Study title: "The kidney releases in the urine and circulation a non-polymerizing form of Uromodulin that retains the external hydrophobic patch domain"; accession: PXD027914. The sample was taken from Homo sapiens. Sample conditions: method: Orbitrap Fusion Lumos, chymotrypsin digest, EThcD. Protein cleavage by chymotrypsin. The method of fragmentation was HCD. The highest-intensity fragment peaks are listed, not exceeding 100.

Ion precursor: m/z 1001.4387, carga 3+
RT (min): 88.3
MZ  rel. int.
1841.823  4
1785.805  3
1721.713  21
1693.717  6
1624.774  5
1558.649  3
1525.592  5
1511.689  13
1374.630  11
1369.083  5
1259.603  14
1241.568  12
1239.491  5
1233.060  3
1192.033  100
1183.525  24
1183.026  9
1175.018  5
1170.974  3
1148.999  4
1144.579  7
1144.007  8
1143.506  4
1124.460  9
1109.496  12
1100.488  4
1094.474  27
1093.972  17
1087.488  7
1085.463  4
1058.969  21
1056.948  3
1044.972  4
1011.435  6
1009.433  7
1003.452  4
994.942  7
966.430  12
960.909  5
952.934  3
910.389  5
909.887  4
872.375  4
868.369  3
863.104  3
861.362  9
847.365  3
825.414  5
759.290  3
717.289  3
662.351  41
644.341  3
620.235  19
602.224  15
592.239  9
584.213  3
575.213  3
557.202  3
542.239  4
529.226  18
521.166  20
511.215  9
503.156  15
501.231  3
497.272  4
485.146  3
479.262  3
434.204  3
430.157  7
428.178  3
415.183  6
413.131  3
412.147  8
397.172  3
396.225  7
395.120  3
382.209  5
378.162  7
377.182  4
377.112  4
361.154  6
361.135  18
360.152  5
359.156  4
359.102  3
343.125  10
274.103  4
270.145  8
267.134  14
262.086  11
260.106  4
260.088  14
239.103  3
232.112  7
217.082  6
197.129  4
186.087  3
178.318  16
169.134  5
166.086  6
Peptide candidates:
  SGDTC(+57.02)VPVGQC(+57.02)GC(+57.02)LHDDRYYPLGQTF (confidence 99%)
Elemental formula: C127H188N36O43S3
Calculated monoisotopic mass: 3001.2793 Da
Precursor mass error: +5.0 ppm
Share of listed intensity explained: 64%
Cleavages seen: 16 of 25
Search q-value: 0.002
Residues whose order the peaks leave open: S1-D3, G9-C11, G12-C13, R18-Y19, P21-Q24
Peaks accounted for: 166.09 [y1]; 169.13 [int. VP-CO]; 186.09 [int. GQ]; 197.13 [int. VP]; 217.08 [int. DT]; 232.11 [int. C(+57.02)V-CO]; 260.09 [b3]; 260.11 [int. C(+57.02)V]; 262.09 [int. TC(+57.02)]; 267.13 [y2]; 274.10 [int. GDT]; 343.13 [b4-H2O]; 359.10 [int. DTC(+57.02)-H2O]; 361.14 [b4]; 361.15 [int. TC(+57.02)V]; 377.11 [int. DTC(+57.02)]; 377.18 [y3-H2O]; 378.16 [y3-NH3]; 382.21 [int. PVGQ]; 396.23 [int. PLGQ]; 434.20 [y4-H2O]; 497.27 [int. PLGQT]; 503.16 [b5-H2O]; 521.17 [b5]; 542.24 [int. PVGQC(+57.02)]; 592.24 [a6]; 602.22 [b6-H2O]; 620.24 [b6]; 644.34 [y6-H2O]; 662.35 [y6]; 717.29 [b7]; 825.41 [y7]; 1056.95 [y17-NH3++]; 1085.46 [y18-NH3++]; 1093.97 [y18++]; 1094.47 [y18++ isotope]; 1143.51 [y19++]; 1144.01 [y19++ isotope]; 1144.58 [y9]; 1170.97 [b20++]; 1183.03 [y20-H2O++]; 1183.53 [y20-NH3++]; 1192.03 [y20++]; 1233.06 [y21-NH3++]; 1241.57 [y21++]; 1259.60 [y10]; 1374.63 [y11]; 1511.69 [y12]; 1624.77 [y13]; 1841.82 [y15]